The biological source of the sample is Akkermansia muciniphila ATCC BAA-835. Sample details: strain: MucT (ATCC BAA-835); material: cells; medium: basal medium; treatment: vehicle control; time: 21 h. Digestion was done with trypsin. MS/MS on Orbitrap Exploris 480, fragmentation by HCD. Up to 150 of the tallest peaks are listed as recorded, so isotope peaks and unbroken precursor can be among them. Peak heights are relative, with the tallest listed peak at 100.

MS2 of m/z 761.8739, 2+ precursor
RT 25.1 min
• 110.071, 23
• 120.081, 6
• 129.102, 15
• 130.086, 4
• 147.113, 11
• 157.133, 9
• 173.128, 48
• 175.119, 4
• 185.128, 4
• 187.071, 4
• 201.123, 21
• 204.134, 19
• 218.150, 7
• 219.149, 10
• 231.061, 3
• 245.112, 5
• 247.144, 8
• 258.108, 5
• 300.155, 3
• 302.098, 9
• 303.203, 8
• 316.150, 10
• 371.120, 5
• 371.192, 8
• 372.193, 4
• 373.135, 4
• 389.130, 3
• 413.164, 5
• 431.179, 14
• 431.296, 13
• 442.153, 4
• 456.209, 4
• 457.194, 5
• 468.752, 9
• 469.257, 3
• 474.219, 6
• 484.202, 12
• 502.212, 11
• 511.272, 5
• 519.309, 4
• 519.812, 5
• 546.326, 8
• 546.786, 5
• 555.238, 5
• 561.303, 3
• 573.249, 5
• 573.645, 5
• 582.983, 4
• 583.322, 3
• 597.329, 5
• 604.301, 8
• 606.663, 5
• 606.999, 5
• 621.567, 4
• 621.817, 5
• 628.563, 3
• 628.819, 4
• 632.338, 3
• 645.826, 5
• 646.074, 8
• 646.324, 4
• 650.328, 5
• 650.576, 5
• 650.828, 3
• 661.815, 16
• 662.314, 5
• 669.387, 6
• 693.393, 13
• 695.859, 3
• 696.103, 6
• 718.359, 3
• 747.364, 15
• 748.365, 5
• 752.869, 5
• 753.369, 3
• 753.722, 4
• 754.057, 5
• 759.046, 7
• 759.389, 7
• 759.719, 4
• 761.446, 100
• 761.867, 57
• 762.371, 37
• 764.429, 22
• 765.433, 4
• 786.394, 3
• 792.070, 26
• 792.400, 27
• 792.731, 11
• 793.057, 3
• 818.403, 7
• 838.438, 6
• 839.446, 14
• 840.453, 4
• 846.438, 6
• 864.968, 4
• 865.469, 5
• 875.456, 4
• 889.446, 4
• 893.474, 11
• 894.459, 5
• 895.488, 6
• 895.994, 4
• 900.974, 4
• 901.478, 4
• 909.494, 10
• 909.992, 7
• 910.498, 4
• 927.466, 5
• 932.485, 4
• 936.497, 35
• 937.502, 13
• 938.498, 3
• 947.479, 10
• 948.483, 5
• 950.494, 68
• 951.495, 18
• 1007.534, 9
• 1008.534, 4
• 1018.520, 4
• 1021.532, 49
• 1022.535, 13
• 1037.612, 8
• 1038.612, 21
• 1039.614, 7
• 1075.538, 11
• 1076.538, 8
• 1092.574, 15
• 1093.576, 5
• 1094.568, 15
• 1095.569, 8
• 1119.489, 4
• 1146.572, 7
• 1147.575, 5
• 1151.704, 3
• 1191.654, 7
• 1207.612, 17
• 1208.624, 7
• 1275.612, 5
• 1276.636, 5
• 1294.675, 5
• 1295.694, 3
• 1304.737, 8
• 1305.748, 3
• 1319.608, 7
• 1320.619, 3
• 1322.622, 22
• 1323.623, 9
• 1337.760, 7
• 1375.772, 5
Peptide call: SLDDAAGEAFDKVGK
Certainty: very high
PTMs: none; Share of listed intensity explained: 47%; Stretches of unproven order: none
Ion assignments:
m/z 147.113: y1
m/z 204.134: y2
m/z 303.203: y3
m/z 431.296: y4
m/z 546.326: y5
m/z 693.393: y6
m/z 764.429: y7
m/z 893.474: y8
m/z 950.494: y9
m/z 1021.532: y10
m/z 511.272: y10²⁺
m/z 1092.574: y11
m/z 546.786: y11²⁺
m/z 604.301: y12²⁺
m/z 1322.622: y13
m/z 661.815: y13²⁺
m/z 718.359: y14²⁺
m/z 201.123: b2
m/z 316.150: b3
m/z 431.179: b4
m/z 502.212: b5
m/z 573.249: b6
m/z 1319.608: b13
m/z 129.102: y1-H2O
m/z 130.086: y1-NH3
m/z 875.456: y8-H2O
m/z 932.485: y9-H2O
m/z 1075.538: y11-NH3
m/z 413.164: b4-H2O
m/z 484.202: b5-H2O
m/z 555.238: b6-H2O
m/z 173.128: a2
m/z 474.219: a5
m/z 752.869: precursor-H2O²⁺
m/z 761.867: precursor²⁺
m/z 187.071: int. DA
m/z 231.061: int. DD
m/z 258.108: int. DAA
m/z 302.098: int. DDA
m/z 373.135: int. DDAA
m/z 120.081: F immonium
m/z 662.314: y13²⁺ isotope
m/z 753.369: precursor-H2O²⁺ isotope
m/z 762.371: precursor²⁺ isotope
m/z 765.433: y7 isotope
m/z 951.495: y9 isotope
m/z 1022.535: y10 isotope
m/z 1076.538: y11-NH3 isotope
m/z 1093.576: y11 isotope
m/z 1320.619: b13 isotope
m/z 1323.623: y13 isotope
Probably mixed in: VPSVSRPDRPRPAFPSAPSGAEDHSLSAPPLRPMPE [z=5] - y2 245.112, b8 838.438, y7 839.446, y8 936.497, y9 1007.534, y10 1094.568, y12 1294.675